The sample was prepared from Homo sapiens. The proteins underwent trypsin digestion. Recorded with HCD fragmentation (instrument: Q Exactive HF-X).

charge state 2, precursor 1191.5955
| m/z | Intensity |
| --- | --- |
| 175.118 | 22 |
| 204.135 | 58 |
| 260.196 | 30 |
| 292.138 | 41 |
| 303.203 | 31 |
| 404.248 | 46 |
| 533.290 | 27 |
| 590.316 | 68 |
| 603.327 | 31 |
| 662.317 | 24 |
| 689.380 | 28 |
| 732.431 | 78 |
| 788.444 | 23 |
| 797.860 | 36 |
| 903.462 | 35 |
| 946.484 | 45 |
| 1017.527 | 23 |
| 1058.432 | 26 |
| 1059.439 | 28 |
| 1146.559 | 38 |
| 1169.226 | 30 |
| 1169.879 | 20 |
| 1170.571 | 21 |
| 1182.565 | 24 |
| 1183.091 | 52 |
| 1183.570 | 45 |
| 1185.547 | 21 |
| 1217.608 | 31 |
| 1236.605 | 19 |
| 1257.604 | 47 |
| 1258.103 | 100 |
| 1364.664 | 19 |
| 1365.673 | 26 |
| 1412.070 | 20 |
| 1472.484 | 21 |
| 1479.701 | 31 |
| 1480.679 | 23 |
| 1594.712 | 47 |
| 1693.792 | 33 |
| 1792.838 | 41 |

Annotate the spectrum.
204.135 (y2+ +GK), 303.203 (y3+ +V), 404.248 (y4+ +T), 533.290 (y5+ +E), 590.316 (y6+ +G), 689.380 (y7+ +V), 788.444 (y8+ +V), 903.462 (y9+ +D), 1236.605 (y12+ +AFD), 1365.673 (y13+ +E), 603.327 (b5+), 946.484 (b8+ +TLE), 1017.527 (b9+ +A), 1146.559 (b10+ +E), 1217.608 (b11+ +A), 1364.664 (b12+ +F), 1479.701 (b13+ +D), 1594.712 (b14+ +D), 797.860 (b14++), 1693.792 (b15+ +V), 1792.838 (b16+ +V), 1182.565 (precursor-H2O++), 1183.091 (precursor-NH3++)

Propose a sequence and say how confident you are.
RDFIATLEAEAFDDVVGETVGK
Match probability: 99%